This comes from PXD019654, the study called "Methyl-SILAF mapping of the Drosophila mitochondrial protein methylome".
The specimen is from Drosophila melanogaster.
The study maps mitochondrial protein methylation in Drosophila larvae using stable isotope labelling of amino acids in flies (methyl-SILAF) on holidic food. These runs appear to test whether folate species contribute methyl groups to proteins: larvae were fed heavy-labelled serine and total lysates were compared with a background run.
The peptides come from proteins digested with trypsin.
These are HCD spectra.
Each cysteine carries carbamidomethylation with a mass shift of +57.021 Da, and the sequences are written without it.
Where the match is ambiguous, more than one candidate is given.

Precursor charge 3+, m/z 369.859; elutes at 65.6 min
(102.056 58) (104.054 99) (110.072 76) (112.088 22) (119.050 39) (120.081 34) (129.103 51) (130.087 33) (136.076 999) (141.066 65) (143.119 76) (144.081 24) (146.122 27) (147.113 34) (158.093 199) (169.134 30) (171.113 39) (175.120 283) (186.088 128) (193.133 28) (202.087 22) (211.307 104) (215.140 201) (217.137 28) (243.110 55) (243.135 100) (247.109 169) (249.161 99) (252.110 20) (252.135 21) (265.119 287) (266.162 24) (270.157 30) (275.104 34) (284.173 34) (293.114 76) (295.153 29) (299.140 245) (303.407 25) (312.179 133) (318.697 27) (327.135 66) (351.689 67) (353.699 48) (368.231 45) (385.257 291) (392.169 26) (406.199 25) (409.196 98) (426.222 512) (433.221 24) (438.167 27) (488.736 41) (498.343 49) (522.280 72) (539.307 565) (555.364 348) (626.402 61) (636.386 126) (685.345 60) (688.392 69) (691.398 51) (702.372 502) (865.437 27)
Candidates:
* IEYYINHR [99%]
Mods: none
Elemental formula: C51H74N14O14
Monoisotopic mass: 1106.5509 Da
Share of listed intensity explained: 66%
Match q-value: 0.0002
Protein: Beta-lactamase-like protein 2 homolog (CG12375, Q9VLS9)
Taxon: Drosophila melanogaster
Precursor neutral mass: 1106.555 Da
Stretches of unproven order: I1-E2
Assignments:
- y1, 175.120
- y2, 312.179
- y3, 426.222
- y4, 539.307
- y4++, 270.157
- y5, 702.372
- y5++, 351.689
- y6, 865.437
- y6++, 433.221
- b2, 243.135
- b3, 406.199
- y1-NH3, 158.093
- y2-NH3, 295.153
- y3-NH3, 409.196
- y4-NH3, 522.280
- y5-NH3, 685.345
- y7-H2O++, 488.736
- a2, 215.140
- NH internal, 252.110
- EY-CO internal, 265.119
- EY-H2O internal, 275.104
- EY internal, 293.114
- YY-CO internal, 299.140
- YY internal, 327.135
- immonium E, 102.056
- immonium H, 110.072
- immonium R-NH3, 112.088
- immonium Y, 136.076